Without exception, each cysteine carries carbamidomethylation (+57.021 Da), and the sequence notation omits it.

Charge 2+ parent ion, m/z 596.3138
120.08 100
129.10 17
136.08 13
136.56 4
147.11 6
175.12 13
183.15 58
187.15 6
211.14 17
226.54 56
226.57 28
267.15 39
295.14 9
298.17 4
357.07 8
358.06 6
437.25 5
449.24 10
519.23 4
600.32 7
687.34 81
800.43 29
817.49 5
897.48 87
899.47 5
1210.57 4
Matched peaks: 175.12 (y1) | 437.25 (y3) | 600.32 (y4) | 687.34 (y5) | 800.43 (y6) | 897.48 (y7) | 449.24 (y7++) | 295.14 (b2) | 267.15 (a2) | 183.15 (internal PI-CO) | 211.14 (internal PI) | 298.17 (internal PIS) | 120.08 (imm F) | 136.08 (imm Y)
Interpretation: FFPISYYVR (0.99)
Modifications: none
Formula: C61H82N12O13
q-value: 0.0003
Measured neutral mass: 1190.613 Da

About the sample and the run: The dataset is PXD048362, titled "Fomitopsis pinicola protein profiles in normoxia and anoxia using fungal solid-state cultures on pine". Sample organism: Fomitopsis pinicola. Digested with trypsin. MS used: Orbitrap Exploris 480.